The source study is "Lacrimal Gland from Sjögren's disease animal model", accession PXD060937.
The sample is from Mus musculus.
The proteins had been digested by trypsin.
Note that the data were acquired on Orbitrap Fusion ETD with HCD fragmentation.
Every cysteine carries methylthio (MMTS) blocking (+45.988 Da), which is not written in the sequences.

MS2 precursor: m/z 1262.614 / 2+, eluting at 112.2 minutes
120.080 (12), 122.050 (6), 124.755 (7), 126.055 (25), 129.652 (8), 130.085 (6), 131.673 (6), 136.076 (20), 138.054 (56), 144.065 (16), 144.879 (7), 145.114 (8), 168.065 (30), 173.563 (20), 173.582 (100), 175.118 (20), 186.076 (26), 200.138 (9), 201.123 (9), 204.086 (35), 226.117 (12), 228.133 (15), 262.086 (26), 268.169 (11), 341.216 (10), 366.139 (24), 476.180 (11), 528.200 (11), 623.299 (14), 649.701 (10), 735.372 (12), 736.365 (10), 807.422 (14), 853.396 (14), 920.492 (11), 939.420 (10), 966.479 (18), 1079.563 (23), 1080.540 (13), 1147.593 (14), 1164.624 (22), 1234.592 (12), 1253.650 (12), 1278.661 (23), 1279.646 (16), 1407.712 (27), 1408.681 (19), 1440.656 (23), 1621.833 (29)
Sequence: NM[+15.9949]VDAGDAITIENPFLAIWFDR
Reliability: 0.99
Competing matches: none in contention
Modified residues: oxidation on M2 | Formula: C114H170N28O35S | Cleavages seen: 11 of 21 | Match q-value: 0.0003 | From protein: Alpha-mannosidase 2 (Man2a1, P27046) | Residues: 751-772 | Organism: Mus musculus | Precursor neutral mass: 2523.213 Da | Order taken from the database: N1-M2, V3-D4, A5-I9, T10-I11, P14-F15, W19-D21
Assignments: 1621.833 y13; 1407.712 y11; 262.086 b2; 1278.661 y10; 1440.656 b14-NH3; 1164.624 y9; 175.118 y1; 623.299 y4; 807.422 y6; 1147.593 y9-NH3; 120.080 imm F; 476.180 b4; 920.492 y7; 736.365 y5